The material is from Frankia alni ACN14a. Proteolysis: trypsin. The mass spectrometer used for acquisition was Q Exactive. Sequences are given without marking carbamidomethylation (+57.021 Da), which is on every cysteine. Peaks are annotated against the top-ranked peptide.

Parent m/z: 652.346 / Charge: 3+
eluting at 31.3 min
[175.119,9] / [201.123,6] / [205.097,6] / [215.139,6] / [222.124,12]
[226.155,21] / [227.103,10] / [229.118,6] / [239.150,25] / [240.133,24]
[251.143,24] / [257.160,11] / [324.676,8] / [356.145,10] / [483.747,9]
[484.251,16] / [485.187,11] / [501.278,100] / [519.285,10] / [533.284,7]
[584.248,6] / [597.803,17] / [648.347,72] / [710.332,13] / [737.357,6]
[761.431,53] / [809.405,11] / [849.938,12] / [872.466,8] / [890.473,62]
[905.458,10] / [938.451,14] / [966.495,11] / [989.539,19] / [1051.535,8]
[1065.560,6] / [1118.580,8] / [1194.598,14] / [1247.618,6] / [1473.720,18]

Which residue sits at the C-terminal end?
Arginine, R.

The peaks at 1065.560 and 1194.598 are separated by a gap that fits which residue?
The distance between the peaks is 129.038, which fits the residue mass of glutamate (E), 129.043.

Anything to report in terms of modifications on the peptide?
Nope.

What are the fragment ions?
[(175.119, "y(1)"), (501.278, "y(4)"), (251.143, "y(4)^2+"), (648.347, "y(5)"), (324.676, "y(5)^2+"), (761.431, "y(6)"), (890.473, "y(7)"), (989.539, "y(8)"), (1118.580, "y(9)"), (1247.618, "y(10)"), (1473.720, "y(12)"), (849.938, "y(14)^2+"), (257.160, "b(2)"), (966.495, "b(8)"), (483.747, "b(8)^2+"), (1065.560, "b(9)"), (533.284, "b(9)^2+"), (1194.598, "b(10)"), (597.803, "b(10)^2+"), (484.251, "y(4)-NH3"), (872.466, "y(7)-H2O"), (905.458, "y(15)-NH3^2+"), (239.150, "b(2)-H2O"), (240.133, "b(2)-NH3"), (201.123, "internal EV-CO"), (226.155, "internal PK"), (227.103, "internal PE"), (229.118, "internal EV"), (356.145, "internal PEE"), (485.187, "internal PEEE"), (710.332, "internal PKPEEE")]

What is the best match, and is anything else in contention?
1. KQPKPEEEVEIFPQTR (almost certain, 99%)

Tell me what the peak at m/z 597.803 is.
Identity of m/z 597.803: b(10)^2+ - the first 10 residues (KQPKPEEEVE), charge 2+.

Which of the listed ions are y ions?
y1, y4, y5, y6, y7, y8, y9, y10, y12 and y14.

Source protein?
Phytanoyl-CoA dioxygenase family protein (FRAAL6244, Q0RCF8), residues 195 to 210.

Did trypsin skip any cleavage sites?
The missed-cleavage count is 1, with no cut after K1.